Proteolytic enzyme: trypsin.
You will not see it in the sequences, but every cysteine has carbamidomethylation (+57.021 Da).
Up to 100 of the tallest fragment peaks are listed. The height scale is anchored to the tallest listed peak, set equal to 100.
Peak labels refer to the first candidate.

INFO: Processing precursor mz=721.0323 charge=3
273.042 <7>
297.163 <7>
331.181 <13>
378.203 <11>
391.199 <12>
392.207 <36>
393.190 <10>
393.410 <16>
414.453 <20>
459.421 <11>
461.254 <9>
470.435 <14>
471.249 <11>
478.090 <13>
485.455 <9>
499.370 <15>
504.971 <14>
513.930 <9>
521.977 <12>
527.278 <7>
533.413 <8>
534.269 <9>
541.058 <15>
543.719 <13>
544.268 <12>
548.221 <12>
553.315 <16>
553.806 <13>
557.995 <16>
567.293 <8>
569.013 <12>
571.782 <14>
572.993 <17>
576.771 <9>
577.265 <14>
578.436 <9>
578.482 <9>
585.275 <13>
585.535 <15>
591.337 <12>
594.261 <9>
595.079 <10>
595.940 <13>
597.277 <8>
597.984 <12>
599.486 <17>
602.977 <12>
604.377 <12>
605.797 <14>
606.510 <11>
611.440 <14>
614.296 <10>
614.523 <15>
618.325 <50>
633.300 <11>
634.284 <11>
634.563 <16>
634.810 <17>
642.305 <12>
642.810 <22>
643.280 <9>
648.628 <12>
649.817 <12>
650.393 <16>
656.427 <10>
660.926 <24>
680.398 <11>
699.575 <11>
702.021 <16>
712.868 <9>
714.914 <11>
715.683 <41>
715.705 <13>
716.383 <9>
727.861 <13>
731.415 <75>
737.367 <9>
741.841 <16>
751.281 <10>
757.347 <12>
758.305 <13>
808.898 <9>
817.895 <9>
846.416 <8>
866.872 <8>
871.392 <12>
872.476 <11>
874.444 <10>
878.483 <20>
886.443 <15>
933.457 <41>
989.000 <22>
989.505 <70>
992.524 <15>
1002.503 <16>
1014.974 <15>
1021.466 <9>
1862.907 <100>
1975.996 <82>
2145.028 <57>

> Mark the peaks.
391.199,y3
527.278,b5
553.315,y9^2
576.771,b10-NH3^2
585.275,b10^2
618.325,y5
633.300,b11-H2O^2
642.305,b11^2
702.021,y17^3
727.861,y12-NH3^2
731.415,y6
808.898,y13-H2O^2
817.895,y13^2
874.444,y14^2
878.483,y7
992.524,y8
1862.907,y15
1975.996,y16

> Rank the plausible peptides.
GQIDLYHNDINFLNLPM[+15.9949]K
Confidence: confident
Next best: n/a